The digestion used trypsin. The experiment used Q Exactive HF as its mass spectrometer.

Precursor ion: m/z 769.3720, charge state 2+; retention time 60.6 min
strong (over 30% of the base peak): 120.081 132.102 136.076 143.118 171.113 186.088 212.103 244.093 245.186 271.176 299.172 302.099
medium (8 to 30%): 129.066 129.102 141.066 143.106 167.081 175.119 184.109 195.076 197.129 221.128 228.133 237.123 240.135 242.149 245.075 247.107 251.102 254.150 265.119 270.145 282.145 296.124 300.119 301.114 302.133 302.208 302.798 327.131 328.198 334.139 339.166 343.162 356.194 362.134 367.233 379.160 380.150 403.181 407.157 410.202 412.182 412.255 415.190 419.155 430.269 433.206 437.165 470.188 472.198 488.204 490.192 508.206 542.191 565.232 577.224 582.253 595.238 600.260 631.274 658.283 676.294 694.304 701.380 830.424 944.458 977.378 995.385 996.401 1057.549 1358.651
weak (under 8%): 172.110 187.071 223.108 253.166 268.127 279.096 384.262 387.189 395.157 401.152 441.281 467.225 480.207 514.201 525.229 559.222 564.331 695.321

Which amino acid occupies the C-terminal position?
The residue is leucine or isoleucine (L/I).

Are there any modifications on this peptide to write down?
No, none to report.

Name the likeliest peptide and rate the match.
AGDYTSVDEGIGAGLL
Reliability: 0.99

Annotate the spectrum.
129.066 (b2), 132.102 (y1), 136.076 (immonium Y), 186.088 (int(GAG)), 228.133 (int(GIG)), 242.149 (int(IGA)), 244.093 (b3), 245.186 (y2), 299.172 (int(GIGA)), 302.099 (int(DEG)), 302.133 (int(SVD)), 302.208 (y3), 379.160 (a4), 403.181 (int(TSVD)), 407.157 (b4), 430.269 (y5), 437.165 (int(GDYT)), 480.207 (a5), 490.192 (b5-H2O), 508.206 (b5), 577.224 (b6-H2O), 595.238 (b6), 676.294 (b7-H2O), 694.304 (b7), 977.378 (b10-H2O), 995.385 (b10)